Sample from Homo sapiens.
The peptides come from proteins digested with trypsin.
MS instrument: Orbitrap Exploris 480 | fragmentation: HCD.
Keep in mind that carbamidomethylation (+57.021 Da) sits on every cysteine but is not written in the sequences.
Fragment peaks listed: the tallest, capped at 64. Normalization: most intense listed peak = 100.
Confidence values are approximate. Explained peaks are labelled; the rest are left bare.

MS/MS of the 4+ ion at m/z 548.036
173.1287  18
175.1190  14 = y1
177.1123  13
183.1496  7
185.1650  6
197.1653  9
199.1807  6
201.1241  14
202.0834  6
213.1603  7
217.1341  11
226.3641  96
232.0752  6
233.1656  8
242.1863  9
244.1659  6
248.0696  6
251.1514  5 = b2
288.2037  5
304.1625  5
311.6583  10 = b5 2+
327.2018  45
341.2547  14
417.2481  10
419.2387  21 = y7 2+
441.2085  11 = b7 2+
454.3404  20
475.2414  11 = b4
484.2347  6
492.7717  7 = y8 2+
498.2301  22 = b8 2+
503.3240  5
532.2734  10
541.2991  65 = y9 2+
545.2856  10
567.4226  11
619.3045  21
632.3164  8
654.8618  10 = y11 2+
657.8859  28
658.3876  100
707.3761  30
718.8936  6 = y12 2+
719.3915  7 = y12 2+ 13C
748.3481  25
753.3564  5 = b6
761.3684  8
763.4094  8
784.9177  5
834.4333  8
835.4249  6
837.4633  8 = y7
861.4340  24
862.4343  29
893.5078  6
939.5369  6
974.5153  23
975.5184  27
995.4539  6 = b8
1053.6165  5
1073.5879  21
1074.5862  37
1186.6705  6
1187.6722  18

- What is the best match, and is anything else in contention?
  HISHFMQNIPFPSPQRPR
Match probability: 0.99
Runners-up: nothing close

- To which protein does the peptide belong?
  DENN domain-containing protein 4C (DENND4C, Q5VZ89), residues 348 to 365.

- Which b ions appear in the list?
  b2, b4, b5, b6, b7 and b8.